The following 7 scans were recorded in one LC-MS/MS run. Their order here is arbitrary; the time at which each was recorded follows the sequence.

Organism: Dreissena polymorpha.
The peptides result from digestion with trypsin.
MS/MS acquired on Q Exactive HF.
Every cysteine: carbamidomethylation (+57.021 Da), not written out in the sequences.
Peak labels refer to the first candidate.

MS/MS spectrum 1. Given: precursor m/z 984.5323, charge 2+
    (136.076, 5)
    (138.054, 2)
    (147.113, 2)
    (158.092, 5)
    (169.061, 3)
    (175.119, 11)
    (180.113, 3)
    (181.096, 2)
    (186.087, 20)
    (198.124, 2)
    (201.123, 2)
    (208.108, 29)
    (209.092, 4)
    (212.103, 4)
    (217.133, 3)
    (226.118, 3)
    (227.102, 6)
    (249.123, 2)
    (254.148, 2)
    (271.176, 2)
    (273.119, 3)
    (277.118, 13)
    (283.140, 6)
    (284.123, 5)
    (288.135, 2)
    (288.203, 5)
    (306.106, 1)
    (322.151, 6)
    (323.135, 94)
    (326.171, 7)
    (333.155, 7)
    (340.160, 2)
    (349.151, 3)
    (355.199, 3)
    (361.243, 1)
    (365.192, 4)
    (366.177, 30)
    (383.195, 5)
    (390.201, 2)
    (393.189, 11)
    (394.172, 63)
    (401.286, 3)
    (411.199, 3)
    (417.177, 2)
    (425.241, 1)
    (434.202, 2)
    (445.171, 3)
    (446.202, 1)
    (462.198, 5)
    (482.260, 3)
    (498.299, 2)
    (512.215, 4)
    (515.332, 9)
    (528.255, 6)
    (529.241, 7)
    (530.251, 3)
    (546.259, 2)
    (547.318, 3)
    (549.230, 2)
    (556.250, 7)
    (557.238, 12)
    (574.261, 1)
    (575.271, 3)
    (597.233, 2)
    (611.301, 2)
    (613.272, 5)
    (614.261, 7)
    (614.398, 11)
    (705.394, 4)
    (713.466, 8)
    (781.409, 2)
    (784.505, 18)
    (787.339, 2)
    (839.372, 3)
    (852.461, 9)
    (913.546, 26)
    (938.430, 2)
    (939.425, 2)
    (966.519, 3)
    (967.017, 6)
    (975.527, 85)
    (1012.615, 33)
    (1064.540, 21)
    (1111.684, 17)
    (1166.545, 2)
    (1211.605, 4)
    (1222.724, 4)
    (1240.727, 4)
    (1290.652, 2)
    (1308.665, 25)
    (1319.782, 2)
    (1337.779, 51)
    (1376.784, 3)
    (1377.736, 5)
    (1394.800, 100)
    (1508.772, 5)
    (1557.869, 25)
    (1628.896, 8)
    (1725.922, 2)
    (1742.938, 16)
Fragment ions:
y1 +R 175.119
y2 +I 288.203
y3 +I 401.286
y4 +N 515.332
y5 +V 614.398
y6 +V 713.466
y7 +A 784.505
y8 +E 913.546
y9 +V 1012.615
y10 +V 1111.684
y11 +E 1240.727
y12 +P 1337.779
y13 +G 1394.800
y14 +Y 1557.869
y15 +A 1628.896
y16 +N 1742.938
b2 +QP 226.118
b3 +N 340.160
b4 +A 411.199
b5 +Y 574.261
y1-NH3 158.092
y2-NH3 271.176
y4-NH3 498.299
y11-H2O 1222.724
y13-H2O 1376.784
y16-NH3 1725.922
b2-H2O 208.108
b2-NH3 209.092
b3-H2O 322.151
b3-NH3 323.135
b4-H2O 393.189
b4-NH3 394.172
b5-H2O 556.250
b5-NH3 557.238
b6-H2O 613.272
b6-NH3 614.261
b8-H2O 839.372
b9-H2O 938.430
b9-NH3 939.425
b11-H2O 1166.545
a2 198.124
prec-H2O^2 975.527
internal NA 186.087
internal PN 212.103
internal PE 227.102
internal PNA 283.140
internal GPE 284.123
internal PEV 326.171
internal NAY 349.151
internal GPEV 383.195
internal PEVV 425.241
internal PNAY 446.202
immonium Y 136.076
Top hit: QPNAYGPEVVEAVVNIIR - 99%
Elution time: 88.0 minutes

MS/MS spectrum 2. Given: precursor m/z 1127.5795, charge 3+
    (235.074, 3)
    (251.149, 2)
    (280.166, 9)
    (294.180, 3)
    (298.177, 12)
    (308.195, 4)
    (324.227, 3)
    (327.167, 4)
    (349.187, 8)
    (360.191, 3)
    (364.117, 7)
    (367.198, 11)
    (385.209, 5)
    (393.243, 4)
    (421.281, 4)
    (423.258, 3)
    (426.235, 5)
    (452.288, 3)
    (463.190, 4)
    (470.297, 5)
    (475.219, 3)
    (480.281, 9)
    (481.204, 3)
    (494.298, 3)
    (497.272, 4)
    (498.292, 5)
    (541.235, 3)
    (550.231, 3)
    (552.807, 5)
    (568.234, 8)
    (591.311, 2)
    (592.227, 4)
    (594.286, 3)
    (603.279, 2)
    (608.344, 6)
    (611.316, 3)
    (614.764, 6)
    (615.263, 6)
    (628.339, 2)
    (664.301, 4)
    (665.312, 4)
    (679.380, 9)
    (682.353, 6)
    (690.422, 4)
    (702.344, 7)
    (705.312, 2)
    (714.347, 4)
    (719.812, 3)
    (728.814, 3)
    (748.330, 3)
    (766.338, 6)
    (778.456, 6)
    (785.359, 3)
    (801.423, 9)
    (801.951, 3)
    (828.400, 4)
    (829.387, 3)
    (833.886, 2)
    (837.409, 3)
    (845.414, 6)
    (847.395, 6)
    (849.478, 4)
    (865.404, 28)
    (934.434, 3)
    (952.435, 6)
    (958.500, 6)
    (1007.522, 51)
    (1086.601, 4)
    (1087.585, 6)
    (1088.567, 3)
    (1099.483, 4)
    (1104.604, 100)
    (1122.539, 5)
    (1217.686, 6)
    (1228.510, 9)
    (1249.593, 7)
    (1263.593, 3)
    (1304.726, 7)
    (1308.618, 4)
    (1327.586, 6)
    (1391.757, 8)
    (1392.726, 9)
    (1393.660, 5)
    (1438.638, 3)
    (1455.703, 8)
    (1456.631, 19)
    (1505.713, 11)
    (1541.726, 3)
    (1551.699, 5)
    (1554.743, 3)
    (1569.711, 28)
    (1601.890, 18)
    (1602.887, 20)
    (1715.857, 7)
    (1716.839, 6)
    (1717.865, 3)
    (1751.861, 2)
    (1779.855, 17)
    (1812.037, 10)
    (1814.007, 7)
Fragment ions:
y3 +YIK 423.258
y4 +A 494.298
y5 +N 608.344
y6 +A 679.380
y7 +V 778.456
y8 +A 849.478
y11 +PGT 1104.604
y11^2 552.807
y12 +L 1217.686
y13 +S 1304.726
y14 +S 1391.757
y16 +PL 1601.890
y18 +PL 1812.037
b2 +HL 251.149
b4 +DD 481.204
b5 +S 568.234
b7 +PT 766.338
b8 +V 865.404
b9 +S 952.435
b10 +M[+15.9949] 1099.483
b10^2 550.231
b11 +E 1228.510
b11^2 614.764
b12 +V 1327.586
b12^2 664.301
b13 +E 1456.631
b13^2 728.814
b14 +L 1569.711
b14^2 785.359
b15^2 +P 833.886
b16 +L 1779.855
y5-NH3 591.311
y11-H2O 1086.601
y11-NH3 1087.585
b4-H2O 463.190
b7-H2O 748.330
b8-H2O 847.395
b9-H2O 934.434
b10-H2O^2 541.235
b12-CH4SO 1263.593
b13-H2O 1438.638
b13-H2O^2 719.812
b14-CH4SO 1505.713
b14-H2O 1551.699
b16-CH4SO 1715.857
a8 837.409
a14 1541.726
a16 1751.861
internal SM[+15.9949] 235.074
internal PTV-H2O 280.166
internal PTV 298.177
internal PLP 308.195
internal LPL 324.227
internal PGTA 327.167
internal SM[+15.9949]E 364.117
internal SPTV 385.209
internal LPLP 421.281
internal PGTAV 426.235
internal PGTAVA 497.272
internal PLSSL 498.292
b11^2 iso1 615.263
y16 iso1 1602.887
Top hit: HLDDSPTVSM[+15.9949]EVELPLPLSSLPGTAVANAYIK - 99%
Elution time: 84.7 minutes

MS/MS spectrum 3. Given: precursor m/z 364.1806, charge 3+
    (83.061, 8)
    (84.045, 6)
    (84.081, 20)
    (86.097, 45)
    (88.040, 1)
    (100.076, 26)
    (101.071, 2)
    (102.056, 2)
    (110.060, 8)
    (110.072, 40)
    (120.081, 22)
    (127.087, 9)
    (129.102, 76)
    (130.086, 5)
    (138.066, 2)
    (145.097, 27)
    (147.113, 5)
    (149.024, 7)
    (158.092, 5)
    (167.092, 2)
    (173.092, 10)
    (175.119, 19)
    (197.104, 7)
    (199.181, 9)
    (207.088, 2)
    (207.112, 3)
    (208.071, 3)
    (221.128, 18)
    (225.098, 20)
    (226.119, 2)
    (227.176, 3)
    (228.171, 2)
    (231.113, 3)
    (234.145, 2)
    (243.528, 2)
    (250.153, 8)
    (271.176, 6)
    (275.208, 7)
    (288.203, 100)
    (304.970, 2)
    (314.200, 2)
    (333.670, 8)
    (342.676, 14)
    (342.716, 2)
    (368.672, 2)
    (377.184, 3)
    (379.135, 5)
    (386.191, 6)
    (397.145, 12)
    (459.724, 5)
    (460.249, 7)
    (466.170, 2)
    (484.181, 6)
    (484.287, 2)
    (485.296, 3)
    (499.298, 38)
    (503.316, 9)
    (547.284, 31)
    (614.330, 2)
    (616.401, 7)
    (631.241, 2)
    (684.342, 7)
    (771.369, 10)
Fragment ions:
y1 +R 175.119
y2 +I 288.203
y4 +GD 460.249
y5 +S 547.284
y6 +H 684.342
y6^2 342.676
y7 +S 771.369
y7^2 386.191
y8^2 +F 459.724
b2 +AT 173.092
y1-NH3 158.092
y2-NH3 271.176
y6-H2O^2 333.670
y7-H2O^2 377.184
a2 145.097
internal SH-CO 197.104
internal SH-H2O 207.088
internal SH 225.098
internal HSGD 397.145
immonium L/I 86.097
immonium D 88.040
immonium H 110.072
immonium F 120.081
Top hit: ATFSHSGDIR - 99%
Elution time: 21.6 minutes

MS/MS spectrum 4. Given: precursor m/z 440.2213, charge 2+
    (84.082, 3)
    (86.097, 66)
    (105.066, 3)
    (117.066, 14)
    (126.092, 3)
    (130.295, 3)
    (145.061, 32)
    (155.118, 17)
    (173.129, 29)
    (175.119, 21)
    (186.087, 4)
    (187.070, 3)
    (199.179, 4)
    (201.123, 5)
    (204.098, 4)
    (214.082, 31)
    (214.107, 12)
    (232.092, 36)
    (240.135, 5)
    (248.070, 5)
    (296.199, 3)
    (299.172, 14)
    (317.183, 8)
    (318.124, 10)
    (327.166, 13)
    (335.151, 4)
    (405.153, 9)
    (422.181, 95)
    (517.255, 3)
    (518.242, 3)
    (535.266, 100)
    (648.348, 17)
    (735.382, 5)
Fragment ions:
y1 +R 175.119
y2 +C 335.151
y3 +S 422.181
y4 +I 535.266
y5 +L 648.348
y6 +S 735.382
b2 +SG 145.061
b3 +S 232.092
y2-NH3 318.124
y3-NH3 405.153
y4-H2O 517.255
y4-NH3 518.242
b3-H2O 214.082
b4-H2O 327.166
a2 117.066
a3 204.098
internal SL-CO 173.129
internal SL 201.123
internal SC 248.070
immonium L/I 86.097
Top hit: SGSLISCR - 99%
Elution time: 29.3 minutes

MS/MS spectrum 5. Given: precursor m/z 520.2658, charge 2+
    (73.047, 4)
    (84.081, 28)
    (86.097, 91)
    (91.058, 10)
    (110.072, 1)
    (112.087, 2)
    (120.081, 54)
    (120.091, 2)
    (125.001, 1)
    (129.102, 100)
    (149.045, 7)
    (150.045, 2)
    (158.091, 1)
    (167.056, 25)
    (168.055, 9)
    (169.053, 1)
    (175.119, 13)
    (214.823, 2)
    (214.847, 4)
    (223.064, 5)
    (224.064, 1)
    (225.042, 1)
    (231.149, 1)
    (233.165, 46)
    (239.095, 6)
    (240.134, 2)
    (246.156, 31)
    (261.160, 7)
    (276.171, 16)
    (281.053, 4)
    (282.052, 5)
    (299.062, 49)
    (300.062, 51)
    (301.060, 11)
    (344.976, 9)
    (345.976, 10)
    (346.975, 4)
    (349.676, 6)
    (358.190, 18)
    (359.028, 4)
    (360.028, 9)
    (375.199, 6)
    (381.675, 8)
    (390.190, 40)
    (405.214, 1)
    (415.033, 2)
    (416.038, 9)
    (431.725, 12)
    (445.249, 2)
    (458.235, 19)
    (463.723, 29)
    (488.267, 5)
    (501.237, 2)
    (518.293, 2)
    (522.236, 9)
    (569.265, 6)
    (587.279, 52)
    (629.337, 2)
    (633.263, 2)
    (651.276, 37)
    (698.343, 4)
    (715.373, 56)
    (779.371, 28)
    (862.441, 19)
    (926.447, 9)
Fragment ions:
y1 +R 175.119
y2 +A 246.156
y3 +E 375.199
y4 +M[+15.9949] 522.236
y5 +E 651.276
y6 +K 779.371
y6^2 390.190
y7 +F 926.447
y7^2 463.723
b2 +IF 261.160
b4 +KE 518.293
y1-NH3 158.091
y4-CH4SO 458.235
y5-CH4SO 587.279
y5-H2O 633.263
y6-CH4SO 715.373
y6-CH4SO^2 358.190
y6-NH3^2 381.675
y7-CH4SO 862.441
y7-CH4SO^2 431.725
a2 233.165
prec-CH4SO^2 488.267
internal FK 276.171
internal FKE 405.214
immonium K-NH3 84.081
immonium L/I 86.097
immonium R-NH3 112.087
immonium F 120.081
Top hit: IFKEM[+15.9949]EAR - 99%
Elution time: 17.6 minutes

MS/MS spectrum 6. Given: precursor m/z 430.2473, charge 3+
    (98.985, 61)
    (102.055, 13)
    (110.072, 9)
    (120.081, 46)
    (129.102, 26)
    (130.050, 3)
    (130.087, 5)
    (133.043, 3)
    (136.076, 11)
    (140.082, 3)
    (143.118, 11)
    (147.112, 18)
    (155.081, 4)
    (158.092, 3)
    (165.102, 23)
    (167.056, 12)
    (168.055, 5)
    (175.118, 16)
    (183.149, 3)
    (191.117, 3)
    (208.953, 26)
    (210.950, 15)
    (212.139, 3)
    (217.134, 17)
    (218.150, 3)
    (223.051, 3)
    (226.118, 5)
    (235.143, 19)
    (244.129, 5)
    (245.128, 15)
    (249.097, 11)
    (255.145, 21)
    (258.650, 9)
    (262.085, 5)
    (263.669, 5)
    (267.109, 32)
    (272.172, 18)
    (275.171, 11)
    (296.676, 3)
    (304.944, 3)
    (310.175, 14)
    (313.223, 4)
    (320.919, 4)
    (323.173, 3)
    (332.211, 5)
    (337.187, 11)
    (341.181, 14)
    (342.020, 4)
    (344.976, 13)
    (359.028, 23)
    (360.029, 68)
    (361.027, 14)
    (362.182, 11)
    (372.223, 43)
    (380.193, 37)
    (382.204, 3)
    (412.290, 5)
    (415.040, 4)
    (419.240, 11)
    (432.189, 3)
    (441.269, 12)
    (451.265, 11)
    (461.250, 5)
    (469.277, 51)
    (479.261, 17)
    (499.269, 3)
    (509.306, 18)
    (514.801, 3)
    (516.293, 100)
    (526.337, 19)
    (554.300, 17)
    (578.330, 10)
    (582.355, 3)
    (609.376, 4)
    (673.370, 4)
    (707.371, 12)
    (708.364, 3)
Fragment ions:
y1 +K 147.112
y2 +A 218.150
y3 +G 275.171
y4 +P 372.223
y5 +P 469.277
y5^2 235.143
y6 +L 582.355
b2 +EH 267.109
b3 +I 380.193
b4 +V 479.261
b5 +V 578.330
b6 +E 707.371
y1-H2O 129.102
y1-NH3 130.087
b2-H2O 249.097
b3-H2O 362.182
b4-H2O 461.250
a1 102.055
a4 451.265
internal PGA 226.118
internal PPGA 323.173
internal IVVE 441.269
immonium H 110.072
Top hit: EHIVVELPPGAK - 99%
Elution time: 49.1 minutes

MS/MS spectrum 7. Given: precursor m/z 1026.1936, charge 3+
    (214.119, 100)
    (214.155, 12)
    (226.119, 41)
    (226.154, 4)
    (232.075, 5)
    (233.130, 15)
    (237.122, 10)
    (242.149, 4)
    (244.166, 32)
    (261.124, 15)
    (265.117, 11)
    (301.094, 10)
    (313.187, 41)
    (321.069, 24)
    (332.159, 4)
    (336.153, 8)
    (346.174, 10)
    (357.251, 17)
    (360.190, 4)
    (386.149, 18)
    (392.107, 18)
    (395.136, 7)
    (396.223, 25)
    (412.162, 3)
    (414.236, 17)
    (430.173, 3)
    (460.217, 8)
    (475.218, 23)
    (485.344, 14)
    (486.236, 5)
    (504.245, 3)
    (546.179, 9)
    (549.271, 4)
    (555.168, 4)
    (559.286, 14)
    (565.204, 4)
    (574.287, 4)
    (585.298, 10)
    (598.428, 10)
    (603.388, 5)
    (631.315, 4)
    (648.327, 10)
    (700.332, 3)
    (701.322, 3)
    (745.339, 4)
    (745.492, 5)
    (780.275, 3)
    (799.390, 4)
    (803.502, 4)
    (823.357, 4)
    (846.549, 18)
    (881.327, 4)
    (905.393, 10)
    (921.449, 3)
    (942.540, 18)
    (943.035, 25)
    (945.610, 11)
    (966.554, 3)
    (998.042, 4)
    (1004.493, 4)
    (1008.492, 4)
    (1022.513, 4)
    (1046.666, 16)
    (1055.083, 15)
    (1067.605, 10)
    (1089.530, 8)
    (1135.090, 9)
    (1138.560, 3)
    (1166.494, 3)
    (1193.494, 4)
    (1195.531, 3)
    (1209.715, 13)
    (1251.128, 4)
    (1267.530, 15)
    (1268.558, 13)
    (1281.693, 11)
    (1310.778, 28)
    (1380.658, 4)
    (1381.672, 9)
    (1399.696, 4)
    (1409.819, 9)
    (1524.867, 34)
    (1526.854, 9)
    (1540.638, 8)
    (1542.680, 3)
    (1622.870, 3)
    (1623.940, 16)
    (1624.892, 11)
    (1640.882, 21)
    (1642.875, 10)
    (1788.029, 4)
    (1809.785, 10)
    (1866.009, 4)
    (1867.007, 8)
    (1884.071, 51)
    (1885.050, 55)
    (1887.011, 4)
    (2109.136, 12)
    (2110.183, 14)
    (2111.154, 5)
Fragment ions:
y2 +PK 244.166
y3 +L 357.251
y4 +K 485.344
y5 +I 598.428
y6 +F 745.492
y7 +T 846.549
y8 +V 945.610
y9 +T 1046.666
y10 +Y 1209.715
y11 +T 1310.778
y12 +V 1409.819
y13 +D 1524.867
y14 +V 1623.940
y16 +PY 1884.071
y16^2 942.540
y18 +PQ 2109.136
y18^2 1055.083
y19^2 +C 1135.090
b2 +NV 214.119
b3 +V 313.187
b4 +T 414.236
b6 +YA 648.327
b10 1193.494
y2-H2O 226.154
y16-H2O 1866.009
y16-NH3 1867.007
y17-NH3^2 998.042
b4-H2O 396.223
b5-H2O 559.286
b6-NH3 631.315
internal PQ 226.119
internal AC 232.075
internal PY-CO 233.130
internal TY-CO 237.122
internal PY 261.124
internal TY 265.117
internal CC 321.069
internal TYA 336.153
internal PYV 360.190
internal CPQ 386.149
internal ACC 392.107
internal YAC 395.136
internal PYVD 475.218
internal PQPY 486.236
internal CCPQ 546.179
internal YACC 555.168
internal PYVDV 574.287
internal PQPYVD 700.332
y16^2 iso1 943.035
Top hit: NVVTYACCPQPYVDVTYTVTFIKLPK - 99%
Elution time: 81.2 minutes